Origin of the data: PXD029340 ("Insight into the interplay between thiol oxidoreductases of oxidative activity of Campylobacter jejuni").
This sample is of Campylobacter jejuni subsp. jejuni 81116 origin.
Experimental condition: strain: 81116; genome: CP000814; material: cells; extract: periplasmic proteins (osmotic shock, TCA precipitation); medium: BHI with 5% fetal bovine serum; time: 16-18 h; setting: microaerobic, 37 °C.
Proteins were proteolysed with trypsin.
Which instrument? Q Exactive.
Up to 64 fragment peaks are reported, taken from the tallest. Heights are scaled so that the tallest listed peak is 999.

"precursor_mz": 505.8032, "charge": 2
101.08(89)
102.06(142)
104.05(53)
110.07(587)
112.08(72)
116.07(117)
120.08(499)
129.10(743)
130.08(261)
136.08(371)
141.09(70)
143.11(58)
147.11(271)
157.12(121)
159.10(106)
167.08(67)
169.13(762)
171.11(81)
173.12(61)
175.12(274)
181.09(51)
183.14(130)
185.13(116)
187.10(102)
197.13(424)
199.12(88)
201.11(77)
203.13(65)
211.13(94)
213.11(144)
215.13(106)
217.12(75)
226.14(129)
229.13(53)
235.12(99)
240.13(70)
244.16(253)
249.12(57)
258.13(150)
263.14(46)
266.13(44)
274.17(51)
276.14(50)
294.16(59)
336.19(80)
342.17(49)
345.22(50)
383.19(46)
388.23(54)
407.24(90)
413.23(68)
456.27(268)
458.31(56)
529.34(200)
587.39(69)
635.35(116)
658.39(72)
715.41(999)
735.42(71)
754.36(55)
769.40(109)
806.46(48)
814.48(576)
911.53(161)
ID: VPVGEALIGR, 0.99
Molecular formula: C45H79N13O13 | Precursor error: -0.2 ppm | Taxon: Campylobacter jejuni | Measured neutral mass: 1009.592 Da | Stretches of unproven order: I8-G9
Marked peaks:
- 175.12: y1
- 345.22: y3
- 458.31: y4
- 529.34: y5
- 658.39: y6
- 715.41: y7
- 814.48: y8
- 911.53: y9
- 456.27: y9^2+
- 197.13: b2
- 169.13: a2
- 383.19: int(PVGE)
- 102.06: imm. E